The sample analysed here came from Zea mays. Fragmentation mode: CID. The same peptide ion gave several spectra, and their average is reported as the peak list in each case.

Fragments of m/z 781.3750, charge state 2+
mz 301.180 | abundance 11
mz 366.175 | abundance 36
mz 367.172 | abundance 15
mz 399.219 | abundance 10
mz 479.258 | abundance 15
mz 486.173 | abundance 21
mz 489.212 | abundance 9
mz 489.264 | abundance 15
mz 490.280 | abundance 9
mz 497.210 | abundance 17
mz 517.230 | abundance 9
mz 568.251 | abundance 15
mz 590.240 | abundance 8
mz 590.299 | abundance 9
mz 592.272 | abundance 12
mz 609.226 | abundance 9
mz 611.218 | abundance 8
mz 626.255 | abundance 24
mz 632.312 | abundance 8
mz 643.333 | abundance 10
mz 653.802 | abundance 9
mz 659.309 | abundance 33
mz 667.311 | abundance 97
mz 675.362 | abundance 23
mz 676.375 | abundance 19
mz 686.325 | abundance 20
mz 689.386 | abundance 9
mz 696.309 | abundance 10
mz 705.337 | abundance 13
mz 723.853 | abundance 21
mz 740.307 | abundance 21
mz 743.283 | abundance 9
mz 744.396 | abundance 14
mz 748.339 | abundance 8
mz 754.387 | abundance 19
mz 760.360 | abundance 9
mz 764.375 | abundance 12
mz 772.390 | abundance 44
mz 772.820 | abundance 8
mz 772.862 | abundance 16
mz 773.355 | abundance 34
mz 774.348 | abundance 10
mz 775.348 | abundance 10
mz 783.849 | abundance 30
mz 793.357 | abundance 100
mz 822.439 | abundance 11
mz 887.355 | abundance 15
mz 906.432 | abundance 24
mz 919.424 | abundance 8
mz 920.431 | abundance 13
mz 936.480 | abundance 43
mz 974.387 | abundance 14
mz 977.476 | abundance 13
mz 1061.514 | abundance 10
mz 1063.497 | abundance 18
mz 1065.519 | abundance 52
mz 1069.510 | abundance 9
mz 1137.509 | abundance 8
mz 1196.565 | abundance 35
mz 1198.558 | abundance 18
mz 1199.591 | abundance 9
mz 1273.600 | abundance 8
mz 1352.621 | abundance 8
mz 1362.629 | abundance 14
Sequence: DIHMENFSVTVGGR
ID confidence: 99%
Alternatives: none in contention
Modified residues: none; Molecular formula: C66H104N20O22S; Monoisotopic mass: 1560.7355 Da; Bond coverage: 10 of 13; Order taken from the database: T10-V11, G12-R14
Assigned peaks: 667.311: y12^2+ | 1065.519: y10 | 936.480: y9 | 366.175: b3 | 1196.565: y11 | 626.255: b5 | 675.362: y7 | 723.853: y13^2+ | 740.307: b6 | 676.375: y7 M+1 | 497.210: b4 | 772.862: prec-NH3^2+ | 489.264: y5 | 367.172: b3 M+1 | 887.355: b7 | 974.387: b8 | 822.439: y8 | 1273.600: b11